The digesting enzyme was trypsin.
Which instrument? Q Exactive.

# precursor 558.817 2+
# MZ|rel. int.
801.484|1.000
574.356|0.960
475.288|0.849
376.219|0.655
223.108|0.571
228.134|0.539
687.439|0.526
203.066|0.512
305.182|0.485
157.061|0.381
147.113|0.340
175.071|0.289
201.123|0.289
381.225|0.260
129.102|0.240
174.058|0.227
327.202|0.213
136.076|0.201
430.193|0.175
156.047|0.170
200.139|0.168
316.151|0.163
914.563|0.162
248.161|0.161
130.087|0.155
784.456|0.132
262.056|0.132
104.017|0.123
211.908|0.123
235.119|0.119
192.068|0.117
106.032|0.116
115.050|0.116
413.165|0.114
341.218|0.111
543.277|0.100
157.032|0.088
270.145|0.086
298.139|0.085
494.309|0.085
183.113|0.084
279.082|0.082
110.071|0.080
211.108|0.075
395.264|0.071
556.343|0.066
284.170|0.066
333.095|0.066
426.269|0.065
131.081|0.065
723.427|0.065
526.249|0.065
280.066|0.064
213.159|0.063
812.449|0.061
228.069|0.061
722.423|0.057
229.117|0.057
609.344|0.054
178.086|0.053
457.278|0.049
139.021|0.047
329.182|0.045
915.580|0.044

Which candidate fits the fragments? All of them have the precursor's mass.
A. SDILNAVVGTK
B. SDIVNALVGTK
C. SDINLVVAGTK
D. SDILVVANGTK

SDINLVVAGTK, candidate C.

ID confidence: 0.99
Fragment matches: [(147.11, "y1"), (248.16, "y2"), (305.18, "y3"), (376.22, "y4"), (475.29, "y5"), (574.36, "y6"), (687.44, "y7"), (801.48, "y8"), (914.56, "y9"), (203.07, "b2"), (316.15, "b3"), (430.19, "b4"), (543.28, "b5"), (812.45, "b8"), (129.10, "y1-H2O"), (130.09, "y1-NH3"), (457.28, "y5-H2O"), (556.34, "y6-H2O"), (784.46, "y8-NH3"), (298.14, "b3-H2O"), (413.17, "b4-NH3"), (526.25, "b5-NH3"), (175.07, "a2"), (200.14, "internal IN-CO"), (201.12, "internal DI-CO"), (213.16, "internal LV"), (228.13, "internal IN"), (229.12, "internal DI"), (327.20, "internal NLV"), (329.18, "internal VAGT"), (341.22, "internal INL"), (426.27, "internal NLVV")]